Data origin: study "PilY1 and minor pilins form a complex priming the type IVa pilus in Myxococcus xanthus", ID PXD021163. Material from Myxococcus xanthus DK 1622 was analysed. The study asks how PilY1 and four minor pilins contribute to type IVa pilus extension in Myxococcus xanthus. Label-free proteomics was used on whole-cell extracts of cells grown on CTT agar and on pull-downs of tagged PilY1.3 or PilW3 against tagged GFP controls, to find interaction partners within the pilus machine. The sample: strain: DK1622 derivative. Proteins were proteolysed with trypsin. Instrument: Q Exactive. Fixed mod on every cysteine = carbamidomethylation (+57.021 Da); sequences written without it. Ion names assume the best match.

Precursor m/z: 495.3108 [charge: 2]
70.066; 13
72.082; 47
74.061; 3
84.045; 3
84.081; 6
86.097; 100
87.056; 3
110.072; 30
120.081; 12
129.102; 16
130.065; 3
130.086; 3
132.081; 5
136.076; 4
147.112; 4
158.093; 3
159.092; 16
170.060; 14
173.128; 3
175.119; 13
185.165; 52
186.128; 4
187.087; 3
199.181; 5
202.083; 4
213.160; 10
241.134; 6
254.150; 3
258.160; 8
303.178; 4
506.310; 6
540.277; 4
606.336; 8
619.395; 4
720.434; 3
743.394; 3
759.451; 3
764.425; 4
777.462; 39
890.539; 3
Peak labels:
72.082	imm(V)
74.061	imm(T)
86.097	imm(L/I)
120.081	imm(F)
158.093	y1-NH3
175.119	y1
185.165	a2
213.160	b2
506.310	y4
619.395	y5
720.434	y6
759.451	y7-H2O
777.462	y7
890.539	y8
Possible sequences:
#1 VIGTLALFR (99%)
Mods: none; Chemical formula: C47H80N12O11; Calculated mass: 988.6070 Da; Precursor mass error: +0.1 ppm; Share of listed intensity explained: 62%; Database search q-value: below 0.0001; Protein's organism: Myxococcus xanthus; Measured neutral mass: 988.607 Da; Order not shown by the fragments: A6-F8